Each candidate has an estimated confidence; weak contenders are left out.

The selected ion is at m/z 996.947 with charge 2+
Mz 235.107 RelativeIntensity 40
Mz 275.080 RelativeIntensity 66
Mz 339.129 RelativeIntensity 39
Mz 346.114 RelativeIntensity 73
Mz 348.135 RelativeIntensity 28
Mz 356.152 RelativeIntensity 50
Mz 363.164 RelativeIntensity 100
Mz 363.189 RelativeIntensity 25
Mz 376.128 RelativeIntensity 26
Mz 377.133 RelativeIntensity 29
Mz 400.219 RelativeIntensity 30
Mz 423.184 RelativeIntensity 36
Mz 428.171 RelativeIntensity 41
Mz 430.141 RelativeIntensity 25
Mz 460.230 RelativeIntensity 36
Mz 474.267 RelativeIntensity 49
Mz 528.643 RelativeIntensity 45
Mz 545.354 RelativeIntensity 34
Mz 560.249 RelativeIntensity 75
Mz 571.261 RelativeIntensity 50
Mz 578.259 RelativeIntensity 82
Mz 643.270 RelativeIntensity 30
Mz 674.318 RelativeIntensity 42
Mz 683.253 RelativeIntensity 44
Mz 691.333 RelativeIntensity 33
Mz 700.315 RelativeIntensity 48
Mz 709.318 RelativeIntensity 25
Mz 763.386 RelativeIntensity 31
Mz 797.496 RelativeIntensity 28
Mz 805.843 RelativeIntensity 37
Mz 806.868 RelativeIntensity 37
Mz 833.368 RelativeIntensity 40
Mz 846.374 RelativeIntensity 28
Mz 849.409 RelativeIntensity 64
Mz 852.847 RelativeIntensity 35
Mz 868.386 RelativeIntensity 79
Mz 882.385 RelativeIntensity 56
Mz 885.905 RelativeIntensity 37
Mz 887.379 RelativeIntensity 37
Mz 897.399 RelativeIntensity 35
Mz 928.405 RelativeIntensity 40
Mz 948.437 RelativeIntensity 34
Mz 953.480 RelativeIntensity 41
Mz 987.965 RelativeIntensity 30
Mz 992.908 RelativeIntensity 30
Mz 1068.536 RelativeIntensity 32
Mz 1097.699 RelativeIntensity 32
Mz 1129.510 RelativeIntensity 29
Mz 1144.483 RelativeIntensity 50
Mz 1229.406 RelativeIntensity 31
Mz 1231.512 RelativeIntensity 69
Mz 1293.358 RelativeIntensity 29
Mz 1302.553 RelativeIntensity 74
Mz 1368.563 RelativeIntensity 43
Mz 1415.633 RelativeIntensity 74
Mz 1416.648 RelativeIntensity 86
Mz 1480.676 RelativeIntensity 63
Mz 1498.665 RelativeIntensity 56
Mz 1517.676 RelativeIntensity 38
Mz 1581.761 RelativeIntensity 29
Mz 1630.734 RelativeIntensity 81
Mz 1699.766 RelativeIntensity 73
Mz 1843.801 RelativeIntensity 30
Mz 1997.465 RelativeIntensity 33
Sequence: SFSTFDKDTDSAITNC[Carbamidomethyl]AL, fairly high
PTMs: carbamidomethylation on C16; Chemical formula: C84H129N21O33S; Calculated mass: 1991.8782 Da; Matched intensity: 42%; Cleavages seen: 8 of 17; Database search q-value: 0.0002; From protein: Tenascin (TNC, P24821); Species: Homo sapiens; Residues whose order the peaks leave open: S1-F2, S3-T4, F5-D8, T9-D10, T14-N15, C16-L18
Explained peaks:
y3: 363.16
y5: 578.26
y6: 691.33
y8: 849.41
b2: 235.11
b4: 423.18
b8: 928.41
b10: 1144.48
b11: 1231.51
b12: 1302.55
b13: 1415.63
b15: 1630.73
y5-H2O: 560.25
y6-NH3: 674.32
b12-NH3^2: 643.27
b14-H2O: 1498.67
b15-H2O^2: 806.87
b16-NH3^2: 887.38
b17-H2O: 1843.80
internal TNC[Carbamidomethyl]: 376.13
internal AITN: 400.22
b13 13C: 1416.65

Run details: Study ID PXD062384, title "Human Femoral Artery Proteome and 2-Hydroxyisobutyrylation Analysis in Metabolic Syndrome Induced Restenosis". The sample was taken from Homo sapiens. Enzymatic digestion was performed using trypsin. The peptides were measured on timsTOF Pro. These are deconvoluted peaks, so an ion of higher charge, the precursor included, can appear at its 1+ m/z.